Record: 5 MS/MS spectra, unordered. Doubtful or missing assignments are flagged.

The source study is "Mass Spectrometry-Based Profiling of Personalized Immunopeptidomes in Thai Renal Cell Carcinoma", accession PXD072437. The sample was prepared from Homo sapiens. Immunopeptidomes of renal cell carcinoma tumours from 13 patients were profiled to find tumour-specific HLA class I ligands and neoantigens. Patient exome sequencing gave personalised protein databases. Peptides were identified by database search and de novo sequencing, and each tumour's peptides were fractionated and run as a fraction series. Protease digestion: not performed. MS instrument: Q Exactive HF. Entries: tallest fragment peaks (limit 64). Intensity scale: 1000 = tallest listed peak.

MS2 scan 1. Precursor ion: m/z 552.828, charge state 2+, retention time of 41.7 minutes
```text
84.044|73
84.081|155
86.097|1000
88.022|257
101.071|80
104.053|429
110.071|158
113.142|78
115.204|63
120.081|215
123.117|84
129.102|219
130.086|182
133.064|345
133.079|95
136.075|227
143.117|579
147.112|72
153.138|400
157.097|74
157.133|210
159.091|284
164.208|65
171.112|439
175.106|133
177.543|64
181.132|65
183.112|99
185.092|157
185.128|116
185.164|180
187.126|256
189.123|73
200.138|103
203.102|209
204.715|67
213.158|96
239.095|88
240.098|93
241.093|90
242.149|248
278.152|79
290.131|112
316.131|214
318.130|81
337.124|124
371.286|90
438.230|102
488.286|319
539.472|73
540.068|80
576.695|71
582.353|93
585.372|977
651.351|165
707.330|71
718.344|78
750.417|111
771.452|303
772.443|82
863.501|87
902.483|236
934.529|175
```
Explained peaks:
* 86.097 = immonium L/I
* 143.117 = a2
* 171.112 = b2
* 104.053 = immonium M
* 488.286 = y4
* 242.149 = b3
* 136.075 = immonium Y
* 129.102 = y1-H2O
* 130.086 = y1-NH3
* 934.529 = y8
* 651.351 = y5
* 84.081 = immonium K-NH3
* 750.417 = y6
* 863.501 = y7
* 278.152 = y2
* 147.112 = y1
Call: AVAIVYPLMK
Confidence: almost certain

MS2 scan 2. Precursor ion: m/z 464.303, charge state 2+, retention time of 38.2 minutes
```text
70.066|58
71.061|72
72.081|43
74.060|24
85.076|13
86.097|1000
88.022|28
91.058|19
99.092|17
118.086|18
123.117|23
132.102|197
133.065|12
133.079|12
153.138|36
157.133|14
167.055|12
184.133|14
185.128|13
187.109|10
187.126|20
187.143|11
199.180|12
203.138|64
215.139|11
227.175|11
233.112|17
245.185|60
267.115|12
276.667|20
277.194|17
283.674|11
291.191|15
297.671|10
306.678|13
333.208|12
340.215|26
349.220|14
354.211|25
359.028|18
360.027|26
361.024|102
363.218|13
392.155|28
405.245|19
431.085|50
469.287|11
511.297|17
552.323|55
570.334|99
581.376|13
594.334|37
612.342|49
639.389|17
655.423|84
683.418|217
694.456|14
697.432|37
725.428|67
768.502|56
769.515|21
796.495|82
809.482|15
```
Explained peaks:
* 86.097 = immonium L/I
* 683.418 = b7
* 132.102 = y1
* 570.334 = b6
* 655.423 = a7
* 796.495 = b8
* 245.185 = y2
* 768.502 = a8
* 552.323 = b6-H2O
* 74.060 = immonium T
* 276.667 = b6-H2O^2
* 157.133 = int(LA-CO)
* 185.128 = int(LA)
* 333.208 = b7-H2O^2
* 227.175 = y2-H2O
* 469.287 = b5
* 215.139 = int(TL)
* 187.143 = int(TL-CO)
Call: RLAGATLLI
Confidence: more likely than not
Alternatives: ALGARTLLL (less likely)

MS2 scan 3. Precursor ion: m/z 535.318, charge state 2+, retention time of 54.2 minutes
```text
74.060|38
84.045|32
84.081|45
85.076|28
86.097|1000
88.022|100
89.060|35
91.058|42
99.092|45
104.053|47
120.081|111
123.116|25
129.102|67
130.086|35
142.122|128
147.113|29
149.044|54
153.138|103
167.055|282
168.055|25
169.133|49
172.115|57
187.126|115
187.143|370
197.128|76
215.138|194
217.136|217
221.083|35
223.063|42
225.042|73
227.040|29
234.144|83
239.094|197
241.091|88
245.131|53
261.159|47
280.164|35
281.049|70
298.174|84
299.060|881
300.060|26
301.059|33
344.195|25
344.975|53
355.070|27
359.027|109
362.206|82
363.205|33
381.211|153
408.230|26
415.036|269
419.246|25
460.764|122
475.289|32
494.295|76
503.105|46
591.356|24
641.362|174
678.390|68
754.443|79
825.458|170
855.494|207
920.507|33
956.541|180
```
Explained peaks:
* 86.097 = immonium L/I
* 187.143 = a2
* 855.494 = y7
* 215.138 = b2
* 956.541 = y8
* 641.362 = y5
* 381.211 = y3
* 120.081 = immonium F
* 298.174 = b3-H2O
* 234.144 = y2
* 362.206 = int(TLF)
* 754.443 = y6
* 494.295 = y4
* 197.128 = b2-H2O
* 129.102 = y1-H2O
* 261.159 = int(LF)
* 84.081 = immonium K-NH3
* 74.060 = immonium T
* 130.086 = y1-NH3
* 363.205 = y3-H2O
* 475.289 = int(TLFL)
* 147.113 = y1
* 408.230 = int(FLF)
* 419.246 = y7-H2O^2
* 344.195 = int(TLF-H2O)
Call: ITTLFLFSK
Confidence: almost certain

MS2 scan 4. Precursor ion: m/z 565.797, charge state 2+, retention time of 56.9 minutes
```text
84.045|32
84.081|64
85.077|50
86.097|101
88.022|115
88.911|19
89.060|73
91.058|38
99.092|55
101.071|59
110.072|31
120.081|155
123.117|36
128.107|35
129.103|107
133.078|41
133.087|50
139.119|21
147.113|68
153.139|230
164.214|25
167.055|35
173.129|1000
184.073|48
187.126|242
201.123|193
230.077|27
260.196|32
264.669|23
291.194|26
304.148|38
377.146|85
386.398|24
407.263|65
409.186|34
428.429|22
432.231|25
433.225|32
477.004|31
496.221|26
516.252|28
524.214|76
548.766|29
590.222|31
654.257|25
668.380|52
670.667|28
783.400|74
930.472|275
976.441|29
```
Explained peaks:
* 173.129 = a2
* 930.472 = y7
* 201.123 = b2
* 120.081 = immonium F
* 129.103 = y1-H2O
* 86.097 = immonium L/I
* 377.146 = int(FDN)
* 524.214 = int(FDNF)
* 783.400 = y6
* 147.113 = y1
* 407.263 = y3
* 84.081 = immonium K-NH3
* 668.380 = y5
* 409.186 = int(NFF)
* 260.196 = y2
* 230.077 = int(DN)
Call: TVFDNFFIK
Confidence: almost certain

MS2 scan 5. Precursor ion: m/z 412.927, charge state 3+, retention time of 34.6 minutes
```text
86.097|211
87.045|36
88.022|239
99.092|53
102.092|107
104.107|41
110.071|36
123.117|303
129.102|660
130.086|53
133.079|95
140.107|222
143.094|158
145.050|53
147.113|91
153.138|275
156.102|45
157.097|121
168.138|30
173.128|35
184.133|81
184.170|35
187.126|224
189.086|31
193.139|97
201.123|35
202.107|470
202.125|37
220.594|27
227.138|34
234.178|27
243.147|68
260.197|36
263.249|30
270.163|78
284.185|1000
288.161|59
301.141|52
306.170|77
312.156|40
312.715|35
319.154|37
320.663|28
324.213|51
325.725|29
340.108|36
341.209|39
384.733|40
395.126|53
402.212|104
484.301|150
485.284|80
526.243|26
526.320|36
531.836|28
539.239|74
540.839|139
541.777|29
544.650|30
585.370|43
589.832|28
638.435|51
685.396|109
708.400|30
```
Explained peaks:
* 129.102 = a2
* 86.097 = immonium L/I
* 484.301 = y8^2
* 540.839 = y9^2
* 157.097 = b2
* 147.113 = y1
* 130.086 = y1-NH3
* 638.435 = y5
* 110.071 = immonium H
* 260.197 = y2
* 531.836 = y9-H2O^2
Call: GVLSELHKILK
Confidence: highly likely